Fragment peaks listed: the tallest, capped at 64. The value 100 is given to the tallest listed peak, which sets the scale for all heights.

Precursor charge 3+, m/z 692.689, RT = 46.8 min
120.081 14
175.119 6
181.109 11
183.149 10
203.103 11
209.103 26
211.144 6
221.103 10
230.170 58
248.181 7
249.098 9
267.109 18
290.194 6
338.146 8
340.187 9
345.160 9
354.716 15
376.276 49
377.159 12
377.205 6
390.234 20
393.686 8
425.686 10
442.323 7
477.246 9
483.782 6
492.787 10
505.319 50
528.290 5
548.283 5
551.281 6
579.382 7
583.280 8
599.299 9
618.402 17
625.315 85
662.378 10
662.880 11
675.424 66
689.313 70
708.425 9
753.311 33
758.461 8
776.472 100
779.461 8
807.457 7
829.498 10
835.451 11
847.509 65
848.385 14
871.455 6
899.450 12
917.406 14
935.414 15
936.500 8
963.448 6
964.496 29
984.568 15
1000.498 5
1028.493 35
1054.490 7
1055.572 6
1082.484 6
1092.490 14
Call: [+229.1629]-M[+15.9949]M[+15.9949]NDPLEHATGIEK[+229.1629]
How sure: 99%
Competing matches: none in contention
Modifications: a TMT 6/10/11-plex tag on the N-terminus, oxidation on M1, oxidation on M2 and a TMT 6/10/11-plex tag on K14 | Molecular formula: C82[13C]8H148N20[15N]2O29S2 | Calculated mass: 2075.0433 Da | Explained intensity: 59% | Bonds covered: 10 of 13 | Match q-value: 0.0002 | From protein: RH49324p (COX5B, Q86NN8) | Residues: 62-75 | Species: Drosophila melanogaster | Neutral mass: 2075.045 Da | Stretches of unproven order: M2-D4, P5-L6
Annotated peaks:
376.276 → y1 +K[+229.1629]
505.319 → y2 +E
618.402 → y3 +I
675.424 → y4 +G
776.472 → y5 +T
847.509 → y6 +A
984.568 → y7 +H
492.787 → y7(2+)
662.378 → y10(2+) +PLE
377.205 → b1 +[+229.1629]-M[+15.9949]
753.311 → b4 +M[+15.9949]ND
963.448 → b6 +PL
1092.490 → b7 +E
758.461 → y5-H2O
829.498 → y6-H2O
483.782 → y7-H2O(2+)
689.313 → b4-CH4SO
899.450 → b6-CH4SO
1028.493 → b7-CH4SO
338.146 → int(EHA)
340.187 → int(PLE)
477.246 → int(PLEH)
548.283 → int(PLEHA)
230.170 → tag ion
662.880 → y10(2+)+i

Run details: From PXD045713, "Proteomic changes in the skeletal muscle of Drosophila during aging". The sample analysed here came from Drosophila melanogaster. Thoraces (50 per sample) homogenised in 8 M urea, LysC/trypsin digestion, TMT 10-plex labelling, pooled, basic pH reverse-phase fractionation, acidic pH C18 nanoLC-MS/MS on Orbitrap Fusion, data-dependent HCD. Sample details: run type: fraction series; strain: w1118; material: thorax (skeletal muscle), male; mixed conditions: age 1 week and 8 weeks; fraction: 15. Proteolysis: trypsin. Setup: Orbitrap Fusion, HCD.